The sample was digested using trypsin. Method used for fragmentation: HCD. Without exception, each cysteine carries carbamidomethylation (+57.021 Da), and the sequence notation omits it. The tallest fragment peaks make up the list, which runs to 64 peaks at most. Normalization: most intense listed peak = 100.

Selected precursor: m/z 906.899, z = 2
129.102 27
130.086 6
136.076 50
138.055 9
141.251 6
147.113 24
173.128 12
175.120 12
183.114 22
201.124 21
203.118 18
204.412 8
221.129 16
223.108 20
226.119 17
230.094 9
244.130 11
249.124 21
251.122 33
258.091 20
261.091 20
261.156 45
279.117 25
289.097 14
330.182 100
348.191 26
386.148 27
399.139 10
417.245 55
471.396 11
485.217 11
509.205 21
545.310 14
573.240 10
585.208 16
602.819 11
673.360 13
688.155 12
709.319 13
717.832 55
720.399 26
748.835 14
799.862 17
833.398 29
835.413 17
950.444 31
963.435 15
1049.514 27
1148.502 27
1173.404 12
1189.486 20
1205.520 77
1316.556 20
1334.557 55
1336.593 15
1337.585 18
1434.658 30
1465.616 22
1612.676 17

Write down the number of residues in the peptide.
16 residues long.

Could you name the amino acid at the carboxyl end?
K = lysine.

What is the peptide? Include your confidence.
VTFMEGGEECQQGVNK
P(correct): 99%

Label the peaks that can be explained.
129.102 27 y1-H2O
130.086 6 y1-NH3
136.076 50 n/a
138.055 9 n/a
141.251 6 n/a
147.113 24 y1
173.128 12 a2
175.120 12 n/a
183.114 22 b2-H2O
201.124 21 b2
203.118 18 n/a
204.412 8 n/a
221.129 16 int TF-CO
223.108 20 n/a
226.119 17 n/a
230.094 9 n/a
244.130 11 y2-NH3
249.124 21 int TF
251.122 33 int FM-CO
258.091 20 n/a
261.091 20 int ME
261.156 45 y2
279.117 25 int FM
289.097 14 int CQ
330.182 100 b3-H2O
348.191 26 b3
386.148 27 n/a
399.139 10 n/a
417.245 55 y4
471.396 11 n/a
485.217 11 n/a
509.205 21 int TFME
545.310 14 y5
573.240 10 n/a
585.208 16 n/a
602.819 11 n/a
673.360 13 y6
688.155 12 n/a
709.319 13 n/a
717.832 55 n/a
720.399 26 n/a
748.835 14 n/a
799.862 17 n/a
833.398 29 y7
835.413 17 n/a
950.444 31 n/a
963.435 15 n/a
1049.514 27 n/a
1148.502 27 y10
1173.404 12 n/a
1189.486 20 n/a
1205.520 77 y11
1316.556 20 y12-H2O
1334.557 55 y12
1336.593 15 n/a
1337.585 18 n/a
1434.658 30 n/a
1465.616 22 y13
1612.676 17 y14

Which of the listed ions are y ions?
y1, y2, y4, y5, y6, y7, y10, y11, y12, y13 and y14.

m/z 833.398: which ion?
m/z 833.398: y7, the last 7 residues (CQQGVNK), charge 1+.

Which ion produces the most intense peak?
The peak at m/z 330.182 is assigned to b3-H2O, which represents the first 3 residues (VTF), charge 1+ after loss of water.